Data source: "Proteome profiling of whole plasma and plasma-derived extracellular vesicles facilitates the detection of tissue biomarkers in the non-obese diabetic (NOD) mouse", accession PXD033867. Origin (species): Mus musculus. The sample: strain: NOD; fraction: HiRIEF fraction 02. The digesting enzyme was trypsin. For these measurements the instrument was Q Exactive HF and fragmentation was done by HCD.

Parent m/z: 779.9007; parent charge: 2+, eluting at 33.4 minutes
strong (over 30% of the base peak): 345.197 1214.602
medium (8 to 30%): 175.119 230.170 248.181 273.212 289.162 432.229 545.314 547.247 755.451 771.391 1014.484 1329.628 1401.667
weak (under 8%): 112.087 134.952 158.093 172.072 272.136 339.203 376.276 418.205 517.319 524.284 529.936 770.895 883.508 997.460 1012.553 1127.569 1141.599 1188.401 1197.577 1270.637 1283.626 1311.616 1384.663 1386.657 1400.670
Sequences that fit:
1) (+229.16)-N(+0.98)SLPLQEEENR (confident)
Modifications: a TMT 6/10/11-plex tag on the N-terminus and deamidation on N1 | Mass error: +2.0 ppm | Share of listed intensity explained: 80% | Bond coverage: 9 of 10 | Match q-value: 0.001 | Source protein: Cell surface glycoprotein MUC18 (Mcam, Q8R2Y2) | Order not shown by the fragments: P4-L5
Matched peaks: 112.087 Imm-R-NH3 | 158.093 y1-NH3 | 175.119 y1 | 230.170 whole tag | 272.136 y2-NH3 | 289.162 y2 | 339.203 int PLQ | 345.197 b1 | 418.205 y3 | 432.229 b2 | 517.319 a3 | 545.314 b3 | 547.247 y4 | 755.451 b5 | 770.895 parent-H2O^2+ | 771.391 parent-NH3^2+ | 883.508 b6 | 997.460 y8-NH3 | 1012.553 b7 | 1014.484 y8 | 1127.569 y9 | 1141.599 b8 | 1197.577 y10-NH3 | 1214.602 y10 | 1270.637 b9